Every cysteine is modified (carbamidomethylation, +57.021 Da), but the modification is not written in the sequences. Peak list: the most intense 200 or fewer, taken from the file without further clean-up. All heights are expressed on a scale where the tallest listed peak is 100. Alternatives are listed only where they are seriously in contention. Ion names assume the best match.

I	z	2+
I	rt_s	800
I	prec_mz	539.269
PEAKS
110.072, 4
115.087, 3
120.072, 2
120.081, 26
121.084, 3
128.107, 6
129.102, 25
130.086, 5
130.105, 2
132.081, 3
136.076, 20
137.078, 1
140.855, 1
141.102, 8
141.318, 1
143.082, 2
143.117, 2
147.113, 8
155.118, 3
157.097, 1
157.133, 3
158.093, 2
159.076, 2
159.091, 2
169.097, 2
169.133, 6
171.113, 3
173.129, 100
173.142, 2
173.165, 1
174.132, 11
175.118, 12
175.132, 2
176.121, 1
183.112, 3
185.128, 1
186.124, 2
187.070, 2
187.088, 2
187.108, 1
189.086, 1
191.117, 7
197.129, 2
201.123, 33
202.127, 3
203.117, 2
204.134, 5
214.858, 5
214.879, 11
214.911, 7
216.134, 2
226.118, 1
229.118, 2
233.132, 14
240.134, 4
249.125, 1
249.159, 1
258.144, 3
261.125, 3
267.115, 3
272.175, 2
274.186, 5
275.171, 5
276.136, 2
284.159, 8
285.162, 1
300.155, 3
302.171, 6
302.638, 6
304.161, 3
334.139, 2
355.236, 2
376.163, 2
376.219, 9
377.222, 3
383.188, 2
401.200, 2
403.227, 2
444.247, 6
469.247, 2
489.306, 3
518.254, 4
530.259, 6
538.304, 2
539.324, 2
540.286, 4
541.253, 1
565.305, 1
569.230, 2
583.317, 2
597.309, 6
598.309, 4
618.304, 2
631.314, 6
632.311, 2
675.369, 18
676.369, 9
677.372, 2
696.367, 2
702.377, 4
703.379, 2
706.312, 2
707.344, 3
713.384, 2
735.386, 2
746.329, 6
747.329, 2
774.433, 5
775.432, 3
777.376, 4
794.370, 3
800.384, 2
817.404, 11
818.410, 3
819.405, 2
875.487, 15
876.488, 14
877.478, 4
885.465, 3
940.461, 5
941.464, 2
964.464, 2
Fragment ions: y1 at 175.12; y2 at 274.19; y3 at 403.23; y4 at 518.25; y6 at 702.38; y7 at 817.40; b2 at 261.13; y1-NH3 at 158.09; y7-NH3 at 800.38; b2-CH4SO at 197.13; b4-CH4SO at 383.19; a2 at 233.13; parent-H2O++ at 530.26; y1 isotope at 176.12; y6 isotope at 703.38; y7 isotope at 818.41
Top hit: M[Oxidation]IDAIDEVR
Chance of being right: 0.90
Calculated monoisotopic mass: 1076.5172 Da
Intensity explained: 12%
Backbone bonds with an ion: 6 of 8
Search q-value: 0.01
Source protein: Chorismate synthase (LOC100832184, I1H7C4)
Organism: Brachypodium distachyon
Measured neutral mass: 1076.523 Da
Order taken from the database: M1-I2, A4-I5
Another precursor seems to contribute: TVTVGELTAGK/2 at m/z 538.30, with y1 at 147.11; b2 at 201.12; y2 at 204.13; y3 at 275.17; b3 at 302.17; y4 at 376.22; y8 at 774.43

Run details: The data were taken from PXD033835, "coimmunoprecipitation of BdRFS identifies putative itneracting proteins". This one is from Brachypodium distachyon. Protease: trypsin. Peptides were fragmented with HCD and the spectra were recorded on Q Exactive HF.